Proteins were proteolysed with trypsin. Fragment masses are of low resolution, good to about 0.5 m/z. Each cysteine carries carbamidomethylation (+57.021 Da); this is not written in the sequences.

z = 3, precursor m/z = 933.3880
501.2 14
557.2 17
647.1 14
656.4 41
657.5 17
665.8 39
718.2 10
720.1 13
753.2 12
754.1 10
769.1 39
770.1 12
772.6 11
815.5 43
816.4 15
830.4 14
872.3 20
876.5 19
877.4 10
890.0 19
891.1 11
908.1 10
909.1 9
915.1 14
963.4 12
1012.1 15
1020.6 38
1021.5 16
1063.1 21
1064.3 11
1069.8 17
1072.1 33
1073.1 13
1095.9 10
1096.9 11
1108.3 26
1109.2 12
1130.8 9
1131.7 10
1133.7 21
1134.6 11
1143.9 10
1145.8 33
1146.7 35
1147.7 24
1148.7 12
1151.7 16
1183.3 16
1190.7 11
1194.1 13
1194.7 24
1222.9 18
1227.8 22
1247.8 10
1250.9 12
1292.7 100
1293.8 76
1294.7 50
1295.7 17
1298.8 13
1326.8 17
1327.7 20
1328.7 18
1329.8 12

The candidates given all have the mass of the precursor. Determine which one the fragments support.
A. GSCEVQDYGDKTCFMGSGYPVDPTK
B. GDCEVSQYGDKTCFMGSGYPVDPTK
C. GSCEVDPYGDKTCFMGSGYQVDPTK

A. The b and y ions that match come to 16 for A, 11 for B and 8 for C.

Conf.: very high
Fragment assignments: 656.4 = y6, 657.5 = y6 isotope, 815.5 = b14-H2O^2, 876.5 = y8, 877.4 = y8 isotope, 890.0 = b15^2, 963.4 = y9, 1012.1 = y18^2, 1020.6 = y10, 1021.5 = y10 isotope, 1069.8 = y19^2, 1072.1 = b19^2, 1133.7 = y20^2, 1151.7 = y11, 1183.3 = y21^2, 1227.8 = b22^2, 1247.8 = y22^2, 1298.8 = y12, 1326.8 = b24^2, 1327.7 = y23^2